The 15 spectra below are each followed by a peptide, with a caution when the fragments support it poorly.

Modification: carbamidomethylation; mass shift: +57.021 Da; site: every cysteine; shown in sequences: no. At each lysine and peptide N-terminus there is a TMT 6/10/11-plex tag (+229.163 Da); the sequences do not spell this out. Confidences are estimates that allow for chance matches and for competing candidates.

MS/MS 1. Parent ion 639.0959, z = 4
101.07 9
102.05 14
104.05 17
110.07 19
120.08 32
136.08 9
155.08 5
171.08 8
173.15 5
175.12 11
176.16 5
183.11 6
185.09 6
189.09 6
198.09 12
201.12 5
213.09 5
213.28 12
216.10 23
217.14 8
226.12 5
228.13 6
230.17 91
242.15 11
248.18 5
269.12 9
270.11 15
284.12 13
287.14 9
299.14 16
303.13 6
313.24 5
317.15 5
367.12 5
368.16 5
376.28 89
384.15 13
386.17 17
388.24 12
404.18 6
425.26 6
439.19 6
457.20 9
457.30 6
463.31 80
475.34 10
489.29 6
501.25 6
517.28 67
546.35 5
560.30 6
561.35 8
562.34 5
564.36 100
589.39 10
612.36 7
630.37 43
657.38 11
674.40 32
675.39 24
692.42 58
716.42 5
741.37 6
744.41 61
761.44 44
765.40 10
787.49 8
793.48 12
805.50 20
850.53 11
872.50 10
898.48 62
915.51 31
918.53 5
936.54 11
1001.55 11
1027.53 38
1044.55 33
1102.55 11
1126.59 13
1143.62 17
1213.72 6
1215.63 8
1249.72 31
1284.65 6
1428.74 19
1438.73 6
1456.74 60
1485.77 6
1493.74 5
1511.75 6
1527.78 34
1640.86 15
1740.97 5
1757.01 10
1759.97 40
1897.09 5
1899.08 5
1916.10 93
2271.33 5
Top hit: no reliable match

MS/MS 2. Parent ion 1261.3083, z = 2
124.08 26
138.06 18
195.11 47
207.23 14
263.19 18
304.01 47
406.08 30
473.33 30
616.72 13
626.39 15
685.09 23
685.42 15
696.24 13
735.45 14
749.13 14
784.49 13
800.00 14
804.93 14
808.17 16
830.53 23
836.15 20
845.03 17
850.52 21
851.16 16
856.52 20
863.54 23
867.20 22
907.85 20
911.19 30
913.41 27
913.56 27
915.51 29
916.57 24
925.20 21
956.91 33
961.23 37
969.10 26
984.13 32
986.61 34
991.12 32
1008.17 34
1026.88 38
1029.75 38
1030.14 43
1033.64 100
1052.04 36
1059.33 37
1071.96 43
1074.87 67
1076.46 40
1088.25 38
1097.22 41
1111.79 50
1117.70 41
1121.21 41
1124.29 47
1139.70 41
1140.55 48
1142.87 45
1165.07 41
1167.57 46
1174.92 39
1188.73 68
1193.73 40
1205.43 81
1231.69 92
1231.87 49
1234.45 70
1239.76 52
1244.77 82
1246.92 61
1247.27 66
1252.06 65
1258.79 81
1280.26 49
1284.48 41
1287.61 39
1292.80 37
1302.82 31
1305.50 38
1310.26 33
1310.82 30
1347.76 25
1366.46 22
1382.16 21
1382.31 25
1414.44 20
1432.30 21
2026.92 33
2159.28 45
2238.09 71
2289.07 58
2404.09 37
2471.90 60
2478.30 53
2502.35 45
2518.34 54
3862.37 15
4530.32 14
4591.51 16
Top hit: HVM(ox)LPKDIAKLVPK
Match confidence: long shot
Also possible: DITILQQKLLQVILLRR (long shot)
More than one peptide fits the precursor and some of the fragments.
Ions assigned, taking the likeliest candidate: 473.33 y2

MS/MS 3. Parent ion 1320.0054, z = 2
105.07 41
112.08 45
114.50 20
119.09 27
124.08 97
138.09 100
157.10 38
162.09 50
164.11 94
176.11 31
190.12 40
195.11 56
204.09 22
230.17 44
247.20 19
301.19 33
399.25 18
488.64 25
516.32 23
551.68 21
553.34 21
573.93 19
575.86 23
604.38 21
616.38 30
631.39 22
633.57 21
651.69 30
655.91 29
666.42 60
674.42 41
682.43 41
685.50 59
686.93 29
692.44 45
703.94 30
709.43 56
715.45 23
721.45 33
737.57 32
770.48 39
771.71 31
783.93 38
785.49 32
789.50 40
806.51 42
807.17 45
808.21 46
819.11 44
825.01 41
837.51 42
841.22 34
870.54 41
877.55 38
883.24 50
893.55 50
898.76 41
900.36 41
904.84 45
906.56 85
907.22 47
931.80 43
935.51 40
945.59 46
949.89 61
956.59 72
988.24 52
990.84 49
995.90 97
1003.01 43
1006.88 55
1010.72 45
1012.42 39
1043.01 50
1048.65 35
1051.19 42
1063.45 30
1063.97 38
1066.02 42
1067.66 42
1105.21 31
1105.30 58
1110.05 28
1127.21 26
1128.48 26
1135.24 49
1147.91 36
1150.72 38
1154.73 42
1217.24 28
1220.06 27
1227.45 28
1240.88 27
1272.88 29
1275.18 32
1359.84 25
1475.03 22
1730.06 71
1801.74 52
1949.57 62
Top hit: none found

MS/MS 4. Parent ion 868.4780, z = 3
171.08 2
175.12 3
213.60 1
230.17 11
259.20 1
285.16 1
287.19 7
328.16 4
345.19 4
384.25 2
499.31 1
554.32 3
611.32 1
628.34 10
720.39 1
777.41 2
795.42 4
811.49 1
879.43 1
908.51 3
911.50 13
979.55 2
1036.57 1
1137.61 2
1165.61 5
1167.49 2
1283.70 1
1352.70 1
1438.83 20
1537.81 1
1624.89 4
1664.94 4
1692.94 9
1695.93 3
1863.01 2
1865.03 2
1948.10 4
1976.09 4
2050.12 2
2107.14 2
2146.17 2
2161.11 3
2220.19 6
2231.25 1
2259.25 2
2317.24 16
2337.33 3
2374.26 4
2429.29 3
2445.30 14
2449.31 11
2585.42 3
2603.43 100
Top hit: none found

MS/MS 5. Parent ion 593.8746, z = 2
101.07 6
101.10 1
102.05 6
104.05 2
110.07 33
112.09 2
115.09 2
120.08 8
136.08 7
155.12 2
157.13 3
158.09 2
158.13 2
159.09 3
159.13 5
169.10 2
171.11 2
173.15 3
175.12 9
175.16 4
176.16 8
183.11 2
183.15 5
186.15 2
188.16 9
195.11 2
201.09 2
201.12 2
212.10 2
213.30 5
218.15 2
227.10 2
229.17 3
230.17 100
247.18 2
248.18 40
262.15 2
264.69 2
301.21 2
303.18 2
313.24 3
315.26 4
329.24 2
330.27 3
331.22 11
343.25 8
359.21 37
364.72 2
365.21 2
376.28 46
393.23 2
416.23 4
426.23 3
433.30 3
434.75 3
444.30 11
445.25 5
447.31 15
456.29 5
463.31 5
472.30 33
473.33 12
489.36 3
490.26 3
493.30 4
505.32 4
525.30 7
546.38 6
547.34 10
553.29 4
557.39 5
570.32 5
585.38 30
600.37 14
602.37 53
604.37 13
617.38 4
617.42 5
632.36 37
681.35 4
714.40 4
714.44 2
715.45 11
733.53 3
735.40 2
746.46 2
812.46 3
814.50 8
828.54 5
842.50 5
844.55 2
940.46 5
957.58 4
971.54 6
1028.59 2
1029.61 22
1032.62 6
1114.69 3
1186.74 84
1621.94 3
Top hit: ELLASLRR
Match confidence: long shot
Also possible: ELIATVRR (long shot)
More than one peptide fits the precursor and some of the fragments.
Ions assigned, taking the likeliest candidate: 102.05 imm. E, 112.09 imm. R-NH3, 158.09 y1-NH3, 175.12 y1, 230.17 intact tag, 331.22 y2, 359.21 b1, 444.30 y3, 472.30 b2, 557.39 a3, 585.38 b3, 602.37 y5, 715.45 y6, 828.54 y7, 1186.74 p

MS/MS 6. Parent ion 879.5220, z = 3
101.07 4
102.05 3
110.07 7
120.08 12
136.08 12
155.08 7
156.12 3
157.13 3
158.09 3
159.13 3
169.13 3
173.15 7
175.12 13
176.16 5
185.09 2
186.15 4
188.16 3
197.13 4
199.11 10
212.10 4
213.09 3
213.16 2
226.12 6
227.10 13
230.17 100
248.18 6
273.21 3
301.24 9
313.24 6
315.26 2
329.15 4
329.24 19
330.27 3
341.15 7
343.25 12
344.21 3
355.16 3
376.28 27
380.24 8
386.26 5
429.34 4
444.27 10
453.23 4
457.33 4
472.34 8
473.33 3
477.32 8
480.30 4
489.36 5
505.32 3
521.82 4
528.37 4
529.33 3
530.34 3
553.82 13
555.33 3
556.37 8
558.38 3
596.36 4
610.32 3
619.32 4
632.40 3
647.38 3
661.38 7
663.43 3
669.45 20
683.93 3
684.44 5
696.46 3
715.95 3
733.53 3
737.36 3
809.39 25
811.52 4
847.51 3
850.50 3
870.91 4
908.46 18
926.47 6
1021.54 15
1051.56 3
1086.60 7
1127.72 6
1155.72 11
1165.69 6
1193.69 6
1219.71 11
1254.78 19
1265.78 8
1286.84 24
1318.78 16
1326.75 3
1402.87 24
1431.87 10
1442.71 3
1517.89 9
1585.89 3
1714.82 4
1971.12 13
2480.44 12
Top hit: unidentified

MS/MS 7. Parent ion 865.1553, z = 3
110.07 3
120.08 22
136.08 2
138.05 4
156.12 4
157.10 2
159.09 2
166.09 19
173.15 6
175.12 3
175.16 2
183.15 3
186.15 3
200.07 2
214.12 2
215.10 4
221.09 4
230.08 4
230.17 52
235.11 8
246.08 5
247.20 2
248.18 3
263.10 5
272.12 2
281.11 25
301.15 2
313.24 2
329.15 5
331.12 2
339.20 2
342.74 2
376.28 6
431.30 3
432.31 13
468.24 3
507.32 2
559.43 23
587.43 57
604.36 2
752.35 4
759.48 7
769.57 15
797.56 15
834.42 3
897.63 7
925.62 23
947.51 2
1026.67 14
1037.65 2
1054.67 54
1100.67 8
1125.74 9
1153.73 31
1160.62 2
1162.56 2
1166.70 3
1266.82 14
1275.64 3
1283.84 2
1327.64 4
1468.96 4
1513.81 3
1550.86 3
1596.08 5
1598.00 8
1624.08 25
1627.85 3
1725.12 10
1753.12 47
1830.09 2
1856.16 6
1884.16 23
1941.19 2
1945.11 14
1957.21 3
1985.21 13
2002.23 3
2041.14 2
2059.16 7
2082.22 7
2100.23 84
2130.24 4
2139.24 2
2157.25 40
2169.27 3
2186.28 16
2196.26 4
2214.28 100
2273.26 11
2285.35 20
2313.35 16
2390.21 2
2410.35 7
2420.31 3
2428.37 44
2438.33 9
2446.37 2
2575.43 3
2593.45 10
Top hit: unidentified

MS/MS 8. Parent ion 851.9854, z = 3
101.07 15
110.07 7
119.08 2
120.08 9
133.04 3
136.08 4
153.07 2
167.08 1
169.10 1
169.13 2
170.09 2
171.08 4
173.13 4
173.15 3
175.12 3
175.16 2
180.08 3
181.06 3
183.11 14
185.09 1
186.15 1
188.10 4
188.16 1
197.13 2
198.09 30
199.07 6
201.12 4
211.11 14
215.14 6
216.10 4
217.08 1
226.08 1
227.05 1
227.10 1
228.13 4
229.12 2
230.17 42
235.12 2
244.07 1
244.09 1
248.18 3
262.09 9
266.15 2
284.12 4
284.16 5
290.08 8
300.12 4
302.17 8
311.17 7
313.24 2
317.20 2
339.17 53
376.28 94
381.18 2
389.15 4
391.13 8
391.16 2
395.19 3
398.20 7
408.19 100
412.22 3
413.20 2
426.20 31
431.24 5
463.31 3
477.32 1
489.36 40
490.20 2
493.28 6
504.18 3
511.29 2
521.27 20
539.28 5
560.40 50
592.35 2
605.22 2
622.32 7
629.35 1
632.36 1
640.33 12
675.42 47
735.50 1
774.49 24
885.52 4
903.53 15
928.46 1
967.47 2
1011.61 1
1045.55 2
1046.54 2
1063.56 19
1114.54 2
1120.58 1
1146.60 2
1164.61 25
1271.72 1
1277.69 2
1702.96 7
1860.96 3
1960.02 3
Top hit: unidentified

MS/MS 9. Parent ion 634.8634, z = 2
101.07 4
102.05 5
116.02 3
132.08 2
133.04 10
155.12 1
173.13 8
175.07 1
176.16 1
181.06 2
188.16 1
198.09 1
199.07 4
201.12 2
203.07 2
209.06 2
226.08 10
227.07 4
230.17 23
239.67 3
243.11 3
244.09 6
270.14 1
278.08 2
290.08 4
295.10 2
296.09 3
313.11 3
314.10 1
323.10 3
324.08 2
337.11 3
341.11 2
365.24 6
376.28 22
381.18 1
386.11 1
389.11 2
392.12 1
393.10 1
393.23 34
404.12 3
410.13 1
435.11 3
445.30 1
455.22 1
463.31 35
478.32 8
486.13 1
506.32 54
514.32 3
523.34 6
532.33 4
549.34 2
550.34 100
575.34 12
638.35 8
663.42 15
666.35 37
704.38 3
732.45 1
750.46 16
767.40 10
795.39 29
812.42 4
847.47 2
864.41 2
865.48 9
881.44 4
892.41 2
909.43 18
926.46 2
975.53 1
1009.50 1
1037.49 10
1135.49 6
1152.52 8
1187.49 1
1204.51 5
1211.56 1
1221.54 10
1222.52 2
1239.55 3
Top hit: no peptide assigned

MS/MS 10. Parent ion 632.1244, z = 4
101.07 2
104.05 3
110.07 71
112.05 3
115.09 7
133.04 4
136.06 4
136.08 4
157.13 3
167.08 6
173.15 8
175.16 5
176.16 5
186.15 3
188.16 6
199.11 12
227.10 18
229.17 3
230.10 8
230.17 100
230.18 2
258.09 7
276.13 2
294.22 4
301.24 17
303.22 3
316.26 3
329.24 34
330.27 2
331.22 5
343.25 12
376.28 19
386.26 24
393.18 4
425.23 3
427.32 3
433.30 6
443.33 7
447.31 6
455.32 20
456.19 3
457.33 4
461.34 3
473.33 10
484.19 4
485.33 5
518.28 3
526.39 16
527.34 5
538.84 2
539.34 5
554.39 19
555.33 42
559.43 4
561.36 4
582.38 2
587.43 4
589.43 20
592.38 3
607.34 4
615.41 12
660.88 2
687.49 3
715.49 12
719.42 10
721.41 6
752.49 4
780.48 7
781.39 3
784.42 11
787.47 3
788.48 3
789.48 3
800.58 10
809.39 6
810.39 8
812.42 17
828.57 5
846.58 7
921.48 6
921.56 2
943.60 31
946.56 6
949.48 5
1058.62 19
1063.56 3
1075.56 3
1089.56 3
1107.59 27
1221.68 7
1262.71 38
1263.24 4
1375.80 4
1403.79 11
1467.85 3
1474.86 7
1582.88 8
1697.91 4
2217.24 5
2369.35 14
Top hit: not identified

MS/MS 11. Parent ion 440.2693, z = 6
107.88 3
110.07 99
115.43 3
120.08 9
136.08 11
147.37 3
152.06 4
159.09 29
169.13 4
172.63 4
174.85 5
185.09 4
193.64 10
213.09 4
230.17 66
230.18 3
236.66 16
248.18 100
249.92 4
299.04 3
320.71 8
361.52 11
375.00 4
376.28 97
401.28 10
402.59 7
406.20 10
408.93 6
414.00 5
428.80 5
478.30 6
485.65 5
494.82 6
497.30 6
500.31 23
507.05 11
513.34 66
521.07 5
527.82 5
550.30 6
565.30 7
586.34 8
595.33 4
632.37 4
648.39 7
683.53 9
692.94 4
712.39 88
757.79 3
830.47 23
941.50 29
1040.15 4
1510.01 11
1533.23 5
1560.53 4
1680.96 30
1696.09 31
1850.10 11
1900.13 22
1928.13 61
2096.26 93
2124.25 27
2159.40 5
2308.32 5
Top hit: unidentified

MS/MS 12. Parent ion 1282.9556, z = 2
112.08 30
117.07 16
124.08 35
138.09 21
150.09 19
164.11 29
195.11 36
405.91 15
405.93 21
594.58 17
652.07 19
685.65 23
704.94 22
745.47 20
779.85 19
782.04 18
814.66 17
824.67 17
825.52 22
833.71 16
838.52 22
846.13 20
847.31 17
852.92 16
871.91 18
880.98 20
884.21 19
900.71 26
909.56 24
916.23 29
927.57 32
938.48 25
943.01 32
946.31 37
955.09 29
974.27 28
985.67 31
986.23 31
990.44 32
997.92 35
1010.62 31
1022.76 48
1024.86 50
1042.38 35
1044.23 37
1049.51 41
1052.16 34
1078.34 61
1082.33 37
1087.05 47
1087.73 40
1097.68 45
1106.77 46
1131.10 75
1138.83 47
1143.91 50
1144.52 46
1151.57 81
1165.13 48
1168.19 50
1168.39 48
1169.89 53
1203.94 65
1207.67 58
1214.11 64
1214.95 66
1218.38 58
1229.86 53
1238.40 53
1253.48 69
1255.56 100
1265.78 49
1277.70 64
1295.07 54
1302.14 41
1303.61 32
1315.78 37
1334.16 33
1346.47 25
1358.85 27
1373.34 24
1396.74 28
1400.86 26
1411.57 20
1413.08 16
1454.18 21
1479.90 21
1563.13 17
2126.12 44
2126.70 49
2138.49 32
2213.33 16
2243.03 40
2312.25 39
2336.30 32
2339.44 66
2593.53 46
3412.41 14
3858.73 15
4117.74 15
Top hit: none found

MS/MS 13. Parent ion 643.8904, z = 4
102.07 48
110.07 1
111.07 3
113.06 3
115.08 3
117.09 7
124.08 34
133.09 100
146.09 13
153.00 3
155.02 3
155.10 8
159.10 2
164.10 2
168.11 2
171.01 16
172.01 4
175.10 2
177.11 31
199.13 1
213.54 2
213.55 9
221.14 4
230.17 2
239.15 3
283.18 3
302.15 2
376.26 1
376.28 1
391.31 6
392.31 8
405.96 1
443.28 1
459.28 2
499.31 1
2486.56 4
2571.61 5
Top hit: none found

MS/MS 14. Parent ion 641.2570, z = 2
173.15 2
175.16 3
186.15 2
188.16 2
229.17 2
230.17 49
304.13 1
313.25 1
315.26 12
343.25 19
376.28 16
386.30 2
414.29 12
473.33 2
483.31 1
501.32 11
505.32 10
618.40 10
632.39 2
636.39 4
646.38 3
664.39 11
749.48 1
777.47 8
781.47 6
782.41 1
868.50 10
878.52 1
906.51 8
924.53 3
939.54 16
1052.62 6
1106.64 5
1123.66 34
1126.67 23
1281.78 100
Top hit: no reliable match

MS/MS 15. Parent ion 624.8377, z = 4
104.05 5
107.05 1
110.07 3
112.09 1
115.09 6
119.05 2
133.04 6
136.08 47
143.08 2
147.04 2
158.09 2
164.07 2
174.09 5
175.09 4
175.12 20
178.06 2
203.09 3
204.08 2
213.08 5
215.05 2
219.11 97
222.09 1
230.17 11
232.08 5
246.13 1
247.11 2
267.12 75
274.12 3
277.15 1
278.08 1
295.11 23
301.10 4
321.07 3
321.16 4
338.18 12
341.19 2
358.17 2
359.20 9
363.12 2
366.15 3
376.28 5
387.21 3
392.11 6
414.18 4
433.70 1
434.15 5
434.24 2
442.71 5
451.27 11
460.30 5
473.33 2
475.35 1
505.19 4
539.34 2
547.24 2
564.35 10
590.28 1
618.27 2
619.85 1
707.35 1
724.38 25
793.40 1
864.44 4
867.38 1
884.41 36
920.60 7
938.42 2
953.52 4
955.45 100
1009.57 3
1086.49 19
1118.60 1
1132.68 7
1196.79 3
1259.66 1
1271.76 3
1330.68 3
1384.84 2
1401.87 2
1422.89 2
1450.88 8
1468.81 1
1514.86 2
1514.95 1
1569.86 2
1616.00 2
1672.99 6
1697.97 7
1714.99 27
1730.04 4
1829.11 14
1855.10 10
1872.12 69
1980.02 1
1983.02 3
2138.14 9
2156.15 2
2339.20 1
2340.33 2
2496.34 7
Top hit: no reliable match

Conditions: Material from Homo sapiens was analysed. The proteins had been digested by trypsin. Measured on Q Exactive HF-X. Note that fragments of known charge are reported as if singly charged.